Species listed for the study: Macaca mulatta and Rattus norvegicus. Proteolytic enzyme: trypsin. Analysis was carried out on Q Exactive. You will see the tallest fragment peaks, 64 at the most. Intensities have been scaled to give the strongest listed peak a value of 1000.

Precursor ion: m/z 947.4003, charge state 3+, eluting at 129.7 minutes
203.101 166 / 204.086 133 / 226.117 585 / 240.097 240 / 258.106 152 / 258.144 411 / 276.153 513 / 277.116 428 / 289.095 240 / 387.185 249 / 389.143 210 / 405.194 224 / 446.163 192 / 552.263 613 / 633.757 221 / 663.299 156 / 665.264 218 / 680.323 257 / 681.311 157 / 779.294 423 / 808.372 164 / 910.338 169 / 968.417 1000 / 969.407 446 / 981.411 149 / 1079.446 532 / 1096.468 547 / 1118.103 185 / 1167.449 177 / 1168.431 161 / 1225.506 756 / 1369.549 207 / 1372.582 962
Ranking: {"TTPQYM(+15.99)ENMEQVFEQC(+57.02)QQFEEK": "55%", "TTPQYMENM(+15.99)EQVFEQC(+57.02)QQFEEK": "40%"}
Measured neutral mass: 2839.179 Da
Marked peaks for the leading candidate:
203.101: b2+
226.117: internal PQ
240.097: internal EQ-H2O
258.106: internal EQ
258.144: y2-H2O+
276.153: y2+
277.116: internal FE
289.095: internal QC(+57.02)
387.185: y3-H2O+
405.194: y3+
552.263: y4+
663.299: y5-NH3+
680.323: y5+
779.294: internal PQYM(+15.99)EN
808.372: y6+
968.417: y7+
981.411: b8+
1079.446: y8-NH3+
1096.468: y8+
1225.506: y9+
1369.549: b11+
1372.582: y10+